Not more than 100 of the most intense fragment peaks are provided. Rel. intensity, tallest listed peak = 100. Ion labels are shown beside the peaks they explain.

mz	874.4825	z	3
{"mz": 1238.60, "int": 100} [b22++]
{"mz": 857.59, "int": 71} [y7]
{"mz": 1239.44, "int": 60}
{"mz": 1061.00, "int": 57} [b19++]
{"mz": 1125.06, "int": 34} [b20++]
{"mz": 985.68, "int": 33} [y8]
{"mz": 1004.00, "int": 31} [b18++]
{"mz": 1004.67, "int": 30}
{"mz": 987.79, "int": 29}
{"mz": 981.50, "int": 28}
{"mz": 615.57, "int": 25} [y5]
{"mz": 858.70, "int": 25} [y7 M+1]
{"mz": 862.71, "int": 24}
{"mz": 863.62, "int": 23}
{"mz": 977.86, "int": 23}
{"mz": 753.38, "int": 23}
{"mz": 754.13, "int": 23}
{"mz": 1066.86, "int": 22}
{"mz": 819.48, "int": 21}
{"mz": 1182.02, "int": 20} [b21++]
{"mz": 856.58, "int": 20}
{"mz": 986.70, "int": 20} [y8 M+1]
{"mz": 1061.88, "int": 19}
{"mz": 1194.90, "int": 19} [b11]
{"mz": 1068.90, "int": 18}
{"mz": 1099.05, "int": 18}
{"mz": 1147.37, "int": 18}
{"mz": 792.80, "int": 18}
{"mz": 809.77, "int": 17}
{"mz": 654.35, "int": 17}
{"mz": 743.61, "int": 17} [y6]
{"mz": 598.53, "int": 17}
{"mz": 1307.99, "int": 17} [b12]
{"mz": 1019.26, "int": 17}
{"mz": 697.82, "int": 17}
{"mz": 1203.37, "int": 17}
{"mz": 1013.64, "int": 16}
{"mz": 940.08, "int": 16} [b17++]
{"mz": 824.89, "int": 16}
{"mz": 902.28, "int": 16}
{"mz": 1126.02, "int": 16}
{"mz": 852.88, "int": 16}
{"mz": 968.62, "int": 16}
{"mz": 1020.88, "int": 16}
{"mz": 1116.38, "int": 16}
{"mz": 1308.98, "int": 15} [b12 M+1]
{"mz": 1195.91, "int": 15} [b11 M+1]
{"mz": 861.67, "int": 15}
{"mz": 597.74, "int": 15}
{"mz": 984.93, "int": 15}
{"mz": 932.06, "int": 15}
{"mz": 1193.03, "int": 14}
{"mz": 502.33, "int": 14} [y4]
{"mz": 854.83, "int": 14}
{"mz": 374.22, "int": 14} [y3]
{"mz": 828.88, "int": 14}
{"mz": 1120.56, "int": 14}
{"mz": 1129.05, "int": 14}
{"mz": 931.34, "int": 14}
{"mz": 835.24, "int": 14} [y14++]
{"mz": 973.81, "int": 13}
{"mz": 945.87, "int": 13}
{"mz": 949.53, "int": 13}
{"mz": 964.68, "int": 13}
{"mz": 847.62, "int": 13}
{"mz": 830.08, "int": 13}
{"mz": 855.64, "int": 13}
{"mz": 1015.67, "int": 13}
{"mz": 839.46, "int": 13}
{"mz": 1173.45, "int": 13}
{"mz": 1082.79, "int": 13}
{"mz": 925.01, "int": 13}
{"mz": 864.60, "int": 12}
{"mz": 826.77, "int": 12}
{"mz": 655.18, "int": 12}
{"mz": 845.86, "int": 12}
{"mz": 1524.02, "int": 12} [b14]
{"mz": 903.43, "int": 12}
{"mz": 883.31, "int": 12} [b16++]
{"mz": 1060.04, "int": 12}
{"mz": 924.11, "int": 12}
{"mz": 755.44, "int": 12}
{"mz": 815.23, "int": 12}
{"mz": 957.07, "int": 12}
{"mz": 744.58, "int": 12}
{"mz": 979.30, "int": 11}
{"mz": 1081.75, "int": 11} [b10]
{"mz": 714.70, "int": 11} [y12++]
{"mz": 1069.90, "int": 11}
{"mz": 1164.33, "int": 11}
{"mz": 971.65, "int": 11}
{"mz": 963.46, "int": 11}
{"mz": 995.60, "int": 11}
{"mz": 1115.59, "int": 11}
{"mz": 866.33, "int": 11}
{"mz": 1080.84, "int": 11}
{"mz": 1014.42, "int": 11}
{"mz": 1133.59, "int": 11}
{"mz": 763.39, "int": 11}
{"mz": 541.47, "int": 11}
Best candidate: [Delta:H(2)C(2)]-LVLSKEGAEQIISEIQNQLQNLK
Confidence in the match: 0.80
Lower-ranked matches: another sequence or form (prob. 0.20)

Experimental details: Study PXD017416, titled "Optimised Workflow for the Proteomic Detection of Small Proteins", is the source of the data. In terms of species, the sample is from Bacillus subtilis subsp. subtilis str. 168. The sample: strain: 168 trp+; material: cells (intracellular proteins); extract: Arg-C digest; method: LTQ Orbitrap Elite, CID. Which fragmentation method? CID. Expect fragment mass errors of up to 0.5 m/z.